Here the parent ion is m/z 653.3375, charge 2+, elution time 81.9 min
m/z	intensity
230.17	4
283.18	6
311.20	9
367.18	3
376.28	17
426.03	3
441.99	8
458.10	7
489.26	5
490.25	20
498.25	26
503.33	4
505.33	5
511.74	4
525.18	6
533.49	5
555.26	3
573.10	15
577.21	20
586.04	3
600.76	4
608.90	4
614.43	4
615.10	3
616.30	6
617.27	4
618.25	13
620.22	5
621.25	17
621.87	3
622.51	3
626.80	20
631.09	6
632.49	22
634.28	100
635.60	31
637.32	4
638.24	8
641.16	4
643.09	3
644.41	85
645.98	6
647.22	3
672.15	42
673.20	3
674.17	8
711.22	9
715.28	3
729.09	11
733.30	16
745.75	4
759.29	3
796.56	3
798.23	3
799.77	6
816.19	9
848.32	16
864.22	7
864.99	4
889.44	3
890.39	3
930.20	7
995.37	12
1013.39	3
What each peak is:
376.28  y1
490.25  y2
577.21  y3
634.28  y4
733.30  y5
367.18  y5^2+
848.32  y6
995.37  y7
498.25  y7^2+
311.20  b2
458.10  b3
573.10  b4
672.15  b5
729.09  b6
816.19  b7
930.20  b8
616.30  y4-H2O
715.28  y5-H2O
711.22  b6-H2O
798.23  b7-H2O
644.41  precursor-H2O^2+
673.20  b5 iso1
Peptide: FYFDVGSNK[+229.1629]
Match confidence: 99%
Alternative assignments: nothing close
PTMs: a TMT 6/10/11-plex tag on K9
Formula: C59[13C]4H89N12[15N]O17
Matched intensity: 62%
Cleavages seen: 7 of 8
Species: Mus musculus
Stretches of unproven order: F1-Y2

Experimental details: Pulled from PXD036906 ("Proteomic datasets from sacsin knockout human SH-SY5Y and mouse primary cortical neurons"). The sample under study is from Mus musculus. Protease used: trypsin. The technique used to fragment the peptides was CID. Fragment tolerance: 0.5 m/z.